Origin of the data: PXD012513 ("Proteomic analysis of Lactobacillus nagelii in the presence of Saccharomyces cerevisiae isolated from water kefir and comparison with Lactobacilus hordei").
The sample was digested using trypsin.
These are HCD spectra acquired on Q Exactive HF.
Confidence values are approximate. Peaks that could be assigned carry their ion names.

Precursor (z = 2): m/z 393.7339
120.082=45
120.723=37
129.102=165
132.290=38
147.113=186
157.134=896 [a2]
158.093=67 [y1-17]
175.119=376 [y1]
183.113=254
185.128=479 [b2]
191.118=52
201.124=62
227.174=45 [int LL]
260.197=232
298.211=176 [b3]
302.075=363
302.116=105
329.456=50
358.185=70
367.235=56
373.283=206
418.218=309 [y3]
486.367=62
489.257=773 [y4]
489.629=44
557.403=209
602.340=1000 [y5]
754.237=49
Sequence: ALLAGWR
Confidence: 0.99
Mods: none | Elemental formula: C37H59N11O8 | Matched intensity: 64% | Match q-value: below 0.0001 | From protein: TetR family transcriptional regulator (BSQ49_05560, A0A3Q8CLV3) | Residues: 206-212 | Precursor neutral mass: 785.453 Da | Order not fixed by the main ion series: A1-L2, G5-W6